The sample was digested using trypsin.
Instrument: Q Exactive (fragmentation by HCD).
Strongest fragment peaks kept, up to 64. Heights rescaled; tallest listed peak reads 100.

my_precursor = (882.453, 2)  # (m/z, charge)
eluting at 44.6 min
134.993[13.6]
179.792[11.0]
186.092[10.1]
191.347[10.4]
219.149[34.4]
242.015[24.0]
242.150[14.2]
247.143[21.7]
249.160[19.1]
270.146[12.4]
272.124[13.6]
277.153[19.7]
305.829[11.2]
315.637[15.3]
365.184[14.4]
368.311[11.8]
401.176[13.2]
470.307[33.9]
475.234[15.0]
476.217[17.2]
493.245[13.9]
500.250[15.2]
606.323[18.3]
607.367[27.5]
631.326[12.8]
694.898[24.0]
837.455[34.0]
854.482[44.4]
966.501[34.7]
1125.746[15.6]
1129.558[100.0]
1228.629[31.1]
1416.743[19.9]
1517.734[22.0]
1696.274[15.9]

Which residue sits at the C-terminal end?
R, arginine.

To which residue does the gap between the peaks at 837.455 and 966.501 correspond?
The spacing of 129.046 matches glutamate (E), whose residue mass is 129.043.

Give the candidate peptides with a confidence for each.
- VFTSTVYETEHPVVR - 0.99

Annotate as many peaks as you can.
219.15 a2, 247.14 b2, 470.31 y4, 475.23 y8-17^2, 607.37 y5, 837.46 y7, 966.50 y8, 1129.56 y9, 1228.63 y10